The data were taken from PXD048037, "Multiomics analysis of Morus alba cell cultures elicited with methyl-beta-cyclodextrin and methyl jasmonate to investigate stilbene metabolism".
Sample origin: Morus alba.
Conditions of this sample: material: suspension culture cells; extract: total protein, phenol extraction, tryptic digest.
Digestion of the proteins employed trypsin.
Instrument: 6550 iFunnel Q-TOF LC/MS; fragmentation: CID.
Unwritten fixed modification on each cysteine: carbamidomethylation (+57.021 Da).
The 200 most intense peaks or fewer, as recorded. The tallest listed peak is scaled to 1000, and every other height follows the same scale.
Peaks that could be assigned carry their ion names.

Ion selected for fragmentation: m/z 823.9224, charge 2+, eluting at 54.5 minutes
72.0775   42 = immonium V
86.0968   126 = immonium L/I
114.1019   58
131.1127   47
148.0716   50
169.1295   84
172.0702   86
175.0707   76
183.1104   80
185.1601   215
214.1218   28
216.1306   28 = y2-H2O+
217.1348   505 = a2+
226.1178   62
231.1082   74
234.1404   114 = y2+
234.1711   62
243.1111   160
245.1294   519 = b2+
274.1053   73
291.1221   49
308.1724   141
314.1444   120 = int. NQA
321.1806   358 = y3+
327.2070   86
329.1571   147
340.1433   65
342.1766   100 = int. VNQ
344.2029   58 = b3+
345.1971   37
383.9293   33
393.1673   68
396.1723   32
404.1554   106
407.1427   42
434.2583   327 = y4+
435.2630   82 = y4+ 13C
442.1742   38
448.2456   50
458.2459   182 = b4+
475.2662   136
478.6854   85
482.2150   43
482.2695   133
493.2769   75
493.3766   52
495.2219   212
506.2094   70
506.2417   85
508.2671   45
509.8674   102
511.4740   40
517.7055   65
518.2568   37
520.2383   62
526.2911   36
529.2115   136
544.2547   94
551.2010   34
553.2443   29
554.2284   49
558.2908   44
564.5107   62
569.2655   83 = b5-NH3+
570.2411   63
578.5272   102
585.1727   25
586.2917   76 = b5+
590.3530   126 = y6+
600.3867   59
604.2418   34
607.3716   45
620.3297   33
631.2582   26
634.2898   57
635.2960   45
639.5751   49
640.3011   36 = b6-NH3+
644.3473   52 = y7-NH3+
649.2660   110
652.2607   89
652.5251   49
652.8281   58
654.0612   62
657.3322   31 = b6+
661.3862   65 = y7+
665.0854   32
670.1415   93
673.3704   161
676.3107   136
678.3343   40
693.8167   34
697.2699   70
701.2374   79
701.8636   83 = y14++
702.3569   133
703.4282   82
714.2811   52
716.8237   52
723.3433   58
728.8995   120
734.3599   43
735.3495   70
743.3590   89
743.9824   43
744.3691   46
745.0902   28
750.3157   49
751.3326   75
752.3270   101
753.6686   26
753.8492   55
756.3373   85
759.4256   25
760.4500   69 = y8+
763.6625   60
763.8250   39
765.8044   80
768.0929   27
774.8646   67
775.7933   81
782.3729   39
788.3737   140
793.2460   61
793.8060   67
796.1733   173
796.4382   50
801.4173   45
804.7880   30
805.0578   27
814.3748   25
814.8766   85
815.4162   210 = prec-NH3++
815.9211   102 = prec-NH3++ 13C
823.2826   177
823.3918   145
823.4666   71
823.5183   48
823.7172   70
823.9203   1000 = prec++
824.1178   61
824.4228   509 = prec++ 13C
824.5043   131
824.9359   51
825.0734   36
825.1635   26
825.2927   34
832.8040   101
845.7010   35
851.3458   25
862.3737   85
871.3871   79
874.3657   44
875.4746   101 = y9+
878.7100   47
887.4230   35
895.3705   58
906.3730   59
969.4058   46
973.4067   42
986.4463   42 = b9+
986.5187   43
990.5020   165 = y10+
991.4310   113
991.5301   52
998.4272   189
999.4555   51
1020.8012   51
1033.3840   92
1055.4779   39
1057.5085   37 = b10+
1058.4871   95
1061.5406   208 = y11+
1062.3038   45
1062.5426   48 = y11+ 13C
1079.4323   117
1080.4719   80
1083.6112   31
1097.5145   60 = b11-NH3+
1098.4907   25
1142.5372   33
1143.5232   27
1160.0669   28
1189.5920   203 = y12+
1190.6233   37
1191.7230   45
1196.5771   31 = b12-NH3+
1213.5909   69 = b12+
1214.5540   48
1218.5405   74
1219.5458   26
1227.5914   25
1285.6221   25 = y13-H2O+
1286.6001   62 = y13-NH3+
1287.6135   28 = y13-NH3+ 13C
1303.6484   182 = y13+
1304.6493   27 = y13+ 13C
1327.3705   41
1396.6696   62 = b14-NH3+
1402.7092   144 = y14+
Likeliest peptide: IMVNQADDVAGVISSK
Certainty: very high, 99%
Modifications: none; Intensity explained: 38%